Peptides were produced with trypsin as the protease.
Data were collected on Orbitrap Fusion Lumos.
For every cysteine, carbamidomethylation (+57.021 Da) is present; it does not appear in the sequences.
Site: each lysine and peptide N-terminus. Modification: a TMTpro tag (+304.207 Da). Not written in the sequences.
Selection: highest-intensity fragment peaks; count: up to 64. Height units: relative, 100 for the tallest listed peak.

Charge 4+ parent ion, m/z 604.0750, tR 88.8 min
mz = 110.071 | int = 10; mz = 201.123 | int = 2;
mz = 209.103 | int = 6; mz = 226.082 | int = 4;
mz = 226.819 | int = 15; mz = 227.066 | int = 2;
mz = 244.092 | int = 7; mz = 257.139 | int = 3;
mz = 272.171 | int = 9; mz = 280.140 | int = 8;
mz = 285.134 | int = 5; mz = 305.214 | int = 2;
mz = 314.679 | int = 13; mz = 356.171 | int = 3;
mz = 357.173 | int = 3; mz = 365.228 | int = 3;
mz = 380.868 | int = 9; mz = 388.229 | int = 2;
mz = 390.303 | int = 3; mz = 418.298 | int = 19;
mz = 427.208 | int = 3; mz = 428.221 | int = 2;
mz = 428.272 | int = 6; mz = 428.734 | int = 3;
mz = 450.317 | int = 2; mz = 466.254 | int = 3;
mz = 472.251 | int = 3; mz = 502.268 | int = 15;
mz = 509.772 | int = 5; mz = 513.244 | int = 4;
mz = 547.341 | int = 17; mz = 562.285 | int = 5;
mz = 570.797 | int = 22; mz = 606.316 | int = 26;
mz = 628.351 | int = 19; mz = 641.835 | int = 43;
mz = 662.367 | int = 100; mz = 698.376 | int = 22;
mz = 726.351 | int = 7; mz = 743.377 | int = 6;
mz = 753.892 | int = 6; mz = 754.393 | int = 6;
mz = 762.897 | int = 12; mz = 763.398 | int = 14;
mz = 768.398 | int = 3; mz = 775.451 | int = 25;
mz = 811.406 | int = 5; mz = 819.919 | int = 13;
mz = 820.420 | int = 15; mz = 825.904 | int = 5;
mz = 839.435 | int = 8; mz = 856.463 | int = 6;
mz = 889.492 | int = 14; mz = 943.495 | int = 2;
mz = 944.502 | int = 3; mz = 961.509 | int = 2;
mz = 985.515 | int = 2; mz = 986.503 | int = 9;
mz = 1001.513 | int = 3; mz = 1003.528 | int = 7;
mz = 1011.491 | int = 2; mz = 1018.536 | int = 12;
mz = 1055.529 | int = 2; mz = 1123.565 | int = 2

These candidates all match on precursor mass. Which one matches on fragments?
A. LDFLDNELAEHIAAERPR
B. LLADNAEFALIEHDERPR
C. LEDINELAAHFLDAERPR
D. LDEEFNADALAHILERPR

Best fit: C
How many b and y ions does each candidate match? 5 for A, 3 for B, 23 for C and 5 for D.

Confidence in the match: 99%
Peak identities: y2+ = 272.171, y3+ = 428.272, y5+ = 628.351, y5++ = 314.679, y6+ = 743.377, y7+ = 856.463, y7++ = 428.734, y8+ = 1003.528, y8++ = 502.268, y9++ = 570.797, y9+++ = 380.868, y10++ = 606.316, y11++ = 641.835, y11+++ = 428.221, y12++ = 698.376, y13++ = 762.897, y14++ = 819.919, b1+ = 418.298, b2+ = 547.341, b3+ = 662.367, b4+ = 775.451, b5+ = 889.492, b6+ = 1018.536, y6-NH3+ = 726.351, y7-NH3+ = 839.435, y8-H2O+ = 985.515, y8-NH3+ = 986.503, y9-NH3+ = 1123.565, y9-NH3++ = 562.285, y13-H2O++ = 753.892, y14-NH3++ = 811.406, b6-NH3+ = 1001.513, a1+ = 390.303, internal AH = 209.103, internal NE-H2O = 226.082, internal NE = 244.092, internal HF-CO = 257.139, internal AAH = 280.140, internal HF = 285.134, internal AHF = 356.171, internal INE = 357.173, internal AAHF = 427.208, internal HFLD = 513.244, imm(H) = 110.071, whole tag = 305.214, y13-H2O++ isotope = 754.393, y13++ isotope = 763.398, y14++ isotope = 820.420